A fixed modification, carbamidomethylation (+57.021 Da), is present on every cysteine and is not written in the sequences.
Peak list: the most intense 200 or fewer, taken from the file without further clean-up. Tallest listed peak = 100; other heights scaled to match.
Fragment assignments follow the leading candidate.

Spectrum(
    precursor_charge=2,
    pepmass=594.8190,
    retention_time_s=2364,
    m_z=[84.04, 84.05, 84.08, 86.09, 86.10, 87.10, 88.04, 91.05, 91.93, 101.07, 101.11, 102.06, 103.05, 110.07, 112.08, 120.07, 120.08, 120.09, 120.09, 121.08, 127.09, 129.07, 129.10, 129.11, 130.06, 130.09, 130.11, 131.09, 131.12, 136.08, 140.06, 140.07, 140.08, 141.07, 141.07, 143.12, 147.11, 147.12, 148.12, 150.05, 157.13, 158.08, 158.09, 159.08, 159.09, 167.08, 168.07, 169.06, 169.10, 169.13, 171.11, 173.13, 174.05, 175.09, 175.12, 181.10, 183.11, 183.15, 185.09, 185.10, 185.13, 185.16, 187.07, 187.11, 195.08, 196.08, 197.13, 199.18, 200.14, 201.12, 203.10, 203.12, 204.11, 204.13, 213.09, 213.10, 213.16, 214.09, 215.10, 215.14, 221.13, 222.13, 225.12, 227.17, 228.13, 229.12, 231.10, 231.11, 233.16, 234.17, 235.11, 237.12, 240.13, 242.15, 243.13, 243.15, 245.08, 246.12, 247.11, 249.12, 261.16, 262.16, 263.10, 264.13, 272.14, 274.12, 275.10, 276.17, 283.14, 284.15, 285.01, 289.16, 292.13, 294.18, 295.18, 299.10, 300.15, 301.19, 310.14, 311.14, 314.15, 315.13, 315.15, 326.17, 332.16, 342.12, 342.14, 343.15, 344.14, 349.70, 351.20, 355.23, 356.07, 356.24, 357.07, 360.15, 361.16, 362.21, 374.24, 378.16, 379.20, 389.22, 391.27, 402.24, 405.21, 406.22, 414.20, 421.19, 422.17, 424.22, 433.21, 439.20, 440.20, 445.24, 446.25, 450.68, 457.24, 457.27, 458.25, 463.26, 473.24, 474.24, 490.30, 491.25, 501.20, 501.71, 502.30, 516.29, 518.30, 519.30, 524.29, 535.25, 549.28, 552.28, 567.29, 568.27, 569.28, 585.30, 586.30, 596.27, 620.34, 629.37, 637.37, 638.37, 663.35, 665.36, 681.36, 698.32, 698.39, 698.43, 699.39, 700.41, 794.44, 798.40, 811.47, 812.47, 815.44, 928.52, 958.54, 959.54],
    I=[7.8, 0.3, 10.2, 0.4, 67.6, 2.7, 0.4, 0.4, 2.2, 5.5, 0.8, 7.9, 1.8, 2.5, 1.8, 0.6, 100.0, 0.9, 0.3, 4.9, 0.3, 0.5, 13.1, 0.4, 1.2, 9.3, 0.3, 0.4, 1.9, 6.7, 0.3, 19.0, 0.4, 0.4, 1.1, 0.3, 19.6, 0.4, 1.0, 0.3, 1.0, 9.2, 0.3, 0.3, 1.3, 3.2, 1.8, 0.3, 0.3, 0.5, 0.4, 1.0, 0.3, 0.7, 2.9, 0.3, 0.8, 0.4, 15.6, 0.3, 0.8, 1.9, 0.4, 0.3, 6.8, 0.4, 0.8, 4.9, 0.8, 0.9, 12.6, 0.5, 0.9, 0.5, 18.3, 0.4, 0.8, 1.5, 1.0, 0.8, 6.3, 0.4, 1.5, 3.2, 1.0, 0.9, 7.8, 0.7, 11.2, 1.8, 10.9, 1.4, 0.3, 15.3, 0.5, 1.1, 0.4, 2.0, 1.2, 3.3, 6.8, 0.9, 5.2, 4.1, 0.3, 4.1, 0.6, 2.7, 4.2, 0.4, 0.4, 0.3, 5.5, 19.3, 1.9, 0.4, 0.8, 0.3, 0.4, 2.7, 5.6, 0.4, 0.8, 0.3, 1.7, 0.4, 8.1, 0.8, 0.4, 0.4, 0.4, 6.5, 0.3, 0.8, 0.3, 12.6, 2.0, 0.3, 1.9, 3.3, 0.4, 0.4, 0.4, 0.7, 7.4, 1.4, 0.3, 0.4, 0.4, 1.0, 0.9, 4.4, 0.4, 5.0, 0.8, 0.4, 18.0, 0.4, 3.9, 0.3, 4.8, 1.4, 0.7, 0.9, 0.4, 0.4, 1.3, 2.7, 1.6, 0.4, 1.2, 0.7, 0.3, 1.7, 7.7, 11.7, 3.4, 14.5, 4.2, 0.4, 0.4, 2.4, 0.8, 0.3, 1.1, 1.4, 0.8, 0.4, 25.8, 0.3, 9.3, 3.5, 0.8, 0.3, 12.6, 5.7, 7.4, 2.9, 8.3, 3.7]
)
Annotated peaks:
- y1+ +K, 147.11
- y2+ +F, 294.18
- y3+ +Y, 457.24
- y4+ +Q, 585.30
- y5+ +I, 698.39
- y5++, 349.70
- y6+ +L, 811.47
- y7+ +F, 958.54
- b2+ +ET, 231.10
- b3+ +F, 378.16
- b4+ +L, 491.25
- y1-H2O+, 129.10
- y1-NH3+, 130.09
- y2-H2O+, 276.17
- y4-H2O+, 567.29
- y4-NH3+, 568.27
- y5-NH3+, 681.36
- y6-NH3+, 794.44
- b2-H2O+, 213.09
- b3-H2O+, 360.15
- b4-H2O+, 473.24
- a1+, 102.06
- a2+, 203.10
- a4+, 463.26
- internal LI-CO, 199.18
- internal TF-CO, 221.13
- internal LI, 227.17
- internal TF-H2O, 231.11
- internal FL-CO, 233.16
- internal IQ, 242.15
- internal TF, 249.12
- internal FL, 261.16
- internal QY-CO, 264.13
- internal YF-CO, 283.14
- internal QY, 292.13
- internal YF, 311.14
- internal LIQ, 355.23
- internal TFL, 362.21
- internal FLI, 374.24
- internal IQY, 405.21
- internal QYF, 439.20
- internal FLIQ, 502.30
- internal LIQY, 518.30
- internal IQYF, 552.28
- imm(E-H2O), 84.04
- imm(K-NH3), 84.08
- imm(L/I), 86.10
- imm(Q), 101.07
- imm(K), 101.11
- imm(F), 120.08
- imm(Y), 136.08
- imm(L/I) isotope, 87.10
- imm(F) isotope, 121.08
- y1-NH3+ isotope, 131.09
- y1+ isotope, 148.12
- a2+ isotope, 204.11
- b2-H2O+ isotope, 214.09
- internal TF-CO isotope, 222.13
- internal FL-CO isotope, 234.17
- internal IQ isotope, 243.15
- internal FL isotope, 262.16
- internal YF-CO isotope, 284.15
- y2+ isotope, 295.18
- internal LIQ isotope, 356.24
- b3-H2O+ isotope, 361.16
- internal IQY isotope, 406.22
- internal QYF isotope, 440.20
- y3+ isotope, 458.25
- b4-H2O+ isotope, 474.24
- internal LIQY isotope, 519.30
- y4-NH3+ isotope, 569.28
- y4+ isotope, 586.30
- y5+ isotope, 699.39
- y6+ isotope, 812.47
- y7+ isotope, 959.54
Top hit: ETFLIQYFK, 99%
Modified residues: none; Molecular formula: C59H85N11O15; Calculated monoisotopic mass: 1187.6227 Da; Bond coverage: 7 of 8; From protein: Mg2 transporter protein CorA family protein (Cthe_2215, A3DHI8); Protein's organism: Acetivibrio thermocellus; Precursor neutral mass: 1187.623 Da; Residues the ladder does not order: E1-T2

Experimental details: The sample: organism: SEM1b microbial consortium (Ruminiclostridium thermocellum, Coprothermobacter proteolyticus, Methanothermobacter thermautotrophicus and others); material: cells from culture; medium: spruce cellulose medium; time: 13 h. Digestion was done with trypsin. Mass spectrometer Q Exactive, fragmentation HCD.